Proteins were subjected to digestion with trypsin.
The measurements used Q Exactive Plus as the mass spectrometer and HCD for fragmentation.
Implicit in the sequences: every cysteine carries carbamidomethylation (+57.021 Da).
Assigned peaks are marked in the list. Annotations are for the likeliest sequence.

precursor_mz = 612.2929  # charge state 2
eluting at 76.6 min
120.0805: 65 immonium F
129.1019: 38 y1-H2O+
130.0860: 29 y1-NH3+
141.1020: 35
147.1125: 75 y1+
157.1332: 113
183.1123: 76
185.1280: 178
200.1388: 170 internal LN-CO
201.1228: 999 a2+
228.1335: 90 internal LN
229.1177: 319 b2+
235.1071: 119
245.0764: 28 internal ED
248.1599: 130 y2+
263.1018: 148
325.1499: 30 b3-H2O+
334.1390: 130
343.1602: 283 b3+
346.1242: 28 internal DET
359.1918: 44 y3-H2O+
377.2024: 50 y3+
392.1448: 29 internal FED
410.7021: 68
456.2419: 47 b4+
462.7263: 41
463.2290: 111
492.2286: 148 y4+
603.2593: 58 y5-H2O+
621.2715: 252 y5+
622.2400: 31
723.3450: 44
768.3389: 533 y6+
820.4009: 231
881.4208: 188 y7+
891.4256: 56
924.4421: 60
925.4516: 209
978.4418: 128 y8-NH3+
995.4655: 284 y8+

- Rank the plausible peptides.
  1. DLNLFEDETK 0.99

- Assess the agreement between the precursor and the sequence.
  The calculated m/z comes out at 612.2932, for an error of -0.4 ppm.

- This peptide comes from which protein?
  fructokinase (AXG93_285s1090, A0A176VSY5), residues 478 to 487 (not unique: other genes encoding it, 1).

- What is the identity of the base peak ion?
  The ion a2+ accounts for m/z 201.1228: the first 2 residues (DL), charge 1+, minus CO.